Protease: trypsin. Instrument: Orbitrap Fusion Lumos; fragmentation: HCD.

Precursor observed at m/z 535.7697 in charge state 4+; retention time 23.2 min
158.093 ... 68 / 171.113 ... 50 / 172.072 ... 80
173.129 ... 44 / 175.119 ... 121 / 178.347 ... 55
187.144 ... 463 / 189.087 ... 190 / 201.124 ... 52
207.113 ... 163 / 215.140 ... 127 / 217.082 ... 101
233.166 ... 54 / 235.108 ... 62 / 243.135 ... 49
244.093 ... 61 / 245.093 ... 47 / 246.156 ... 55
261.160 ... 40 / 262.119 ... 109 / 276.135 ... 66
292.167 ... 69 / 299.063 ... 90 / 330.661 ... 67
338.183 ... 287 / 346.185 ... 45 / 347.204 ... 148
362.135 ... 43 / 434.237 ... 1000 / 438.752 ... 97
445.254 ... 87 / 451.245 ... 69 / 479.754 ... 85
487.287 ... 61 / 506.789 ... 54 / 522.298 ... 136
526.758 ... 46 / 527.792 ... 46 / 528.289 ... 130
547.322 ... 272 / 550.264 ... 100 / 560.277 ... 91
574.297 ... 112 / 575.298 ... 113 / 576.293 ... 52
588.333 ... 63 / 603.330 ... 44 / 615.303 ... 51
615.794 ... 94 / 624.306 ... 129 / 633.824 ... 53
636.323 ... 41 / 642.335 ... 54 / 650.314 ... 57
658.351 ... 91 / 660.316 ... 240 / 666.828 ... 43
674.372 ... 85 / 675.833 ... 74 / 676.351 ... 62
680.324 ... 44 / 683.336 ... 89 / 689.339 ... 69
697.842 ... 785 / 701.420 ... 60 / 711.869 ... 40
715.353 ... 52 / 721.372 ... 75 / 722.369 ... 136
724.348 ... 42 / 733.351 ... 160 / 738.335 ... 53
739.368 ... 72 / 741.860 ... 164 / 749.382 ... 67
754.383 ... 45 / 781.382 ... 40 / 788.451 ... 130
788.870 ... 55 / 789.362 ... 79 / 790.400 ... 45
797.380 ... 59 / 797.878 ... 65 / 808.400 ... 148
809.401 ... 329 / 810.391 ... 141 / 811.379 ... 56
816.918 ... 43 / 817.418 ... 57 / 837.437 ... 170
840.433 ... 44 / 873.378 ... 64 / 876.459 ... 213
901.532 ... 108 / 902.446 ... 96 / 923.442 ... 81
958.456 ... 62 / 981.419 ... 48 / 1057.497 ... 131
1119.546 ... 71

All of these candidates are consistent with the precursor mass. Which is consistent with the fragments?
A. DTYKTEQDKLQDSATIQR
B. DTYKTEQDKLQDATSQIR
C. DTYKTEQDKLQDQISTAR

C, DTYKTEQDKLQDQISTAR. Matches (b and y ions) = 8 for A, 8 for B and 13 for C.

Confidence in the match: 99%
Ions assigned:
* 158.093 = y1-NH3
* 175.119 = y1
* 189.087 = a2
* 217.082 = b2
* 246.156 = y2
* 347.204 = y3
* 362.135 = b3-H2O
* 434.237 = y4
* 547.322 = y5
* 658.351 = y6-NH3
* 666.828 = b11-H2O^2
* 675.833 = b11^2
* 724.348 = b12-H2O^2
* 733.351 = b12^2
* 738.335 = b6
* 788.870 = b13-NH3^2
* 790.400 = y7
* 797.380 = b13^2
* 797.878 = b13^2 13C
* 808.400 = y14-NH3^2
* 816.918 = y14^2
* 817.418 = y14^2 13C
* 981.419 = b8